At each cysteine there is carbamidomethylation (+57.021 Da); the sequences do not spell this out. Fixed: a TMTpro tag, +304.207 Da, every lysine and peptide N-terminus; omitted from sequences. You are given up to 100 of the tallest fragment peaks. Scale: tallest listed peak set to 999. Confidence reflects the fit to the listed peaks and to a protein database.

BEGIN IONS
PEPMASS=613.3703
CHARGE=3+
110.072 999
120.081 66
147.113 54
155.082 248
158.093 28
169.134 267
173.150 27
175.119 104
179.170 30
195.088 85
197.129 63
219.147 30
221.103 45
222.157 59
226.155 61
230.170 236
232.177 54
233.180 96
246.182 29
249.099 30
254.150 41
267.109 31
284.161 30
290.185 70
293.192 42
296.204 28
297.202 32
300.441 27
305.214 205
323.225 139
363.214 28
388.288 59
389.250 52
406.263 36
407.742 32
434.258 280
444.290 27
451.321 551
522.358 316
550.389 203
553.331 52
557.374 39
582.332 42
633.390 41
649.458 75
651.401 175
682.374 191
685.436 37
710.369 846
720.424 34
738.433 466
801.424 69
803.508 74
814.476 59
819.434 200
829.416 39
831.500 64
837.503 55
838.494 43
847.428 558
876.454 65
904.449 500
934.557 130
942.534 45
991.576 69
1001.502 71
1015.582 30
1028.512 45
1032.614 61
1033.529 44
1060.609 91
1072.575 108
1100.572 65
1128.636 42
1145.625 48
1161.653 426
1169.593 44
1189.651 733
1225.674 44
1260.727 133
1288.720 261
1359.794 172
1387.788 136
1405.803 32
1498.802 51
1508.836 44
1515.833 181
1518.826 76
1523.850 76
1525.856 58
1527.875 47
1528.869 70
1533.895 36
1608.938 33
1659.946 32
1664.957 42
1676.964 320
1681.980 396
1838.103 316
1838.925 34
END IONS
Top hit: RIQEAGTEVVK - 99%
Modifications: only the fixed ones | Calculated monoisotopic mass: 1837.0918 Da | Share of listed intensity explained: 28% | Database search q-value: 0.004 | From protein: Malate dehydrogenase, mitochondrial (MDH2, P40926) | Location: 229-239 | Taxon: Homo sapiens | Cleavage: one end was not made by the enzyme | Order not shown by the fragments: R1-E4, A5-T7
Explained peaks:
tag ion 305.214
b4-NH3++ 407.742
y1 451.321
y2 550.389
b2-NH3 557.374
y3 649.458
b3-NH3 685.436
a4 803.508
b4-NH3 814.476
b4 831.500
b6-NH3 942.534
a7 1032.614
b7 1060.609
a8 1161.653
b8 1189.651
a9 1260.727
b9 1288.720
y10-H2O 1359.794
b10 1387.788
precursor 1838.103

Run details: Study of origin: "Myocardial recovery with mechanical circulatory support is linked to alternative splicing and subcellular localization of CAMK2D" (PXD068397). Sample: Homo sapiens. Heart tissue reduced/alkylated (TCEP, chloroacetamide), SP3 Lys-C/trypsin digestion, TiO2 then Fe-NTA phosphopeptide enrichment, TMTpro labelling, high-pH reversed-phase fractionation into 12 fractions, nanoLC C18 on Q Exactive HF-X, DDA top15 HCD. The protease used was trypsin. The instrument used was Q Exactive HF-X. The peak lists were processed by MaxQuant, which moves fragments of known charge to their 1+ m/z.